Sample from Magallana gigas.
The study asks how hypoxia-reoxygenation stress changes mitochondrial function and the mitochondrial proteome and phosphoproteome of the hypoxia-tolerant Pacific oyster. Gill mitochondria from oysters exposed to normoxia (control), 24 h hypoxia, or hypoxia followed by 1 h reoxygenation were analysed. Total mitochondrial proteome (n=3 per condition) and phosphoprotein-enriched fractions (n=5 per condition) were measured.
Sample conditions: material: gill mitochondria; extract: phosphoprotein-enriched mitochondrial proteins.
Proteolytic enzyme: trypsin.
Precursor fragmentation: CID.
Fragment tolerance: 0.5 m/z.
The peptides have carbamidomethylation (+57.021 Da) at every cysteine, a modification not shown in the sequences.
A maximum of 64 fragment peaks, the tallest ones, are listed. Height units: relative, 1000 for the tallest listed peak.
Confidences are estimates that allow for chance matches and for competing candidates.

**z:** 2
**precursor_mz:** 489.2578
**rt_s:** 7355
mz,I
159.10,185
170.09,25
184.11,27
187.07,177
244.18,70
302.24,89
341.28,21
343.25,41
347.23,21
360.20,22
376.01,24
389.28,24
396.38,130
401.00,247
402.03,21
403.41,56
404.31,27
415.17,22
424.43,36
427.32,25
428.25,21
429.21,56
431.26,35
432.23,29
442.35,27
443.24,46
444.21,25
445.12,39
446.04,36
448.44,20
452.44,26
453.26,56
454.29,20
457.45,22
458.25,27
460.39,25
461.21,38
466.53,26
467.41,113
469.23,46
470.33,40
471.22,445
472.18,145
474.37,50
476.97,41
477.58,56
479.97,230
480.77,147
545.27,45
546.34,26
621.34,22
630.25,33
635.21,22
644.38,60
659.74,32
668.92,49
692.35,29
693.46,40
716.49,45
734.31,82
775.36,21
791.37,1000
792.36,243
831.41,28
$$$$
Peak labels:
- 244.18: y2
- 343.25: y3
- 644.38: y5
- 791.37: y6
- 396.38: y6++
- 187.07: b2
- 635.21: b5
- 734.31: b6
- 831.41: b7
- 431.26: b4-H2O
- 792.36: y6 M+1
Top hit: SVFDWVPK
How sure: 0.98
Chemical formula: C48H68N10O12 | Cleavages seen: 5 of 7 | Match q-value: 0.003 | Measured neutral mass: 976.501 Da | Order not shown by the fragments: S1-V2, D4-W5